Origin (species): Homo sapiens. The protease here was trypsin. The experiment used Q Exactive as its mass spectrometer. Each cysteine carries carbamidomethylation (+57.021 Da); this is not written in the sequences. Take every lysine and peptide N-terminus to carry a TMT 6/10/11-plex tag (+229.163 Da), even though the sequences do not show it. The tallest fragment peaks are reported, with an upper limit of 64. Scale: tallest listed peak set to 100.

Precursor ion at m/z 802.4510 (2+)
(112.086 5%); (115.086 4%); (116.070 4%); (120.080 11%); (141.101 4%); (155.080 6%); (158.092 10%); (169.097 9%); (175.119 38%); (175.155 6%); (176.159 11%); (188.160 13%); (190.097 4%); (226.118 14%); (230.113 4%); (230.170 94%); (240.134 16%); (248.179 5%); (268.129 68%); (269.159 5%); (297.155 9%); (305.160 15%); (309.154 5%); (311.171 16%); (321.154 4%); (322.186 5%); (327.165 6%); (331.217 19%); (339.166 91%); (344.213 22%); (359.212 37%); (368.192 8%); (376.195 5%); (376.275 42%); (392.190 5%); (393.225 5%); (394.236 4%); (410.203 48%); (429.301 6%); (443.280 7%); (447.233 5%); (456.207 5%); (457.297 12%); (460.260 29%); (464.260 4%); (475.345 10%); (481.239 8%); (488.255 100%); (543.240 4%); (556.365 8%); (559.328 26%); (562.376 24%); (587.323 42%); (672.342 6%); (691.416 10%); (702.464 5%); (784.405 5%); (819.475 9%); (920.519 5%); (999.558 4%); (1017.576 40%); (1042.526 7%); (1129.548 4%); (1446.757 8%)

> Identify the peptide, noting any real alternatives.
EEVPTQESVK, 0.99

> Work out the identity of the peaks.
y1 +K = 376.275, y2 +V = 475.345, y3 +S = 562.376, y4 +E = 691.416, y5 +Q = 819.475, y6 +T = 920.519, y7 +P = 1017.576, b1 +E = 359.212, b2 +E = 488.255, b3 +V = 587.323, b7 = 1042.526, b8 +S = 1129.548, y7-H2O = 999.558, a1 = 331.217, a2 = 460.260, a3 = 559.328, int. PTQ-H2O = 309.154, int. PTQ = 327.165, int. PTQE = 456.207, int. PTQES = 543.240, cleaved tag = 230.170

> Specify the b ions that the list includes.
b1, b2, b3, b7 and b8.

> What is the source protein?
Intermembrane lipid transfer protein VPS13A (VPS13A, Q96RL7), residues 1542 to 1551.

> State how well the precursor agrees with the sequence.
Theoretical m/z = 802.4508, thus error = +0.2 ppm.